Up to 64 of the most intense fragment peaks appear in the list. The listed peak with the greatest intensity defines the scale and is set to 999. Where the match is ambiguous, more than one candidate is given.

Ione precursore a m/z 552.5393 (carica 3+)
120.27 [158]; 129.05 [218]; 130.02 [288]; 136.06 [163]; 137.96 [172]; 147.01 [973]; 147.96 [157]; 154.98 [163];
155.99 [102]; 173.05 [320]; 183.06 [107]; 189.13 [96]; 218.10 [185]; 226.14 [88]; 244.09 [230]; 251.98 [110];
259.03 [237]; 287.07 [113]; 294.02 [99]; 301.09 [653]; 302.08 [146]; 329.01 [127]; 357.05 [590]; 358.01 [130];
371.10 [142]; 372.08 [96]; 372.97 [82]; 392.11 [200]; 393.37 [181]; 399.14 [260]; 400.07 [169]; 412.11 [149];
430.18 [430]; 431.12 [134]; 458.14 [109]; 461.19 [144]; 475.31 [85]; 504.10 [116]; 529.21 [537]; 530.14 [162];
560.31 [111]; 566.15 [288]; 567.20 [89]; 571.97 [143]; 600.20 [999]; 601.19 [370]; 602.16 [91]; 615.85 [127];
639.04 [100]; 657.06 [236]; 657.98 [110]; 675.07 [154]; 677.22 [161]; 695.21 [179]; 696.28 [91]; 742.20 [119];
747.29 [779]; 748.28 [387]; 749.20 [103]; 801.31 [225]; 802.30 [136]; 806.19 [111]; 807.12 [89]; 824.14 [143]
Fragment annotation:
* 129.05 = y1-18
* 130.02 = y1-17
* 147.01 = y1
* 244.09 = y2
* 600.20 = b12^2
Likeliest peptide: GTGT[+79.9663]PS[+79.9663]GGSGS[+79.9663]LGGVPK (long shot, 25%) / GTGT[+79.9663]PS[+79.9663]GGS[+79.9663]GSLGGVPK (long shot, 20%) / GT[+79.9663]GT[+79.9663]PS[+79.9663]GGSGSLGGVPK (long shot, 10%) / GT[+79.9663]GT[+79.9663]PSGGSGS[+79.9663]LGGVPK (long shot, 10%)
The doubt is over which residue is modified.
Measured neutral mass: 1654.596 Da

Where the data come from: The sample originates from Mus musculus. Data acquired on Orbitrap Fusion Lumos. MS2 resolution: low (0.5 m/z tolerance).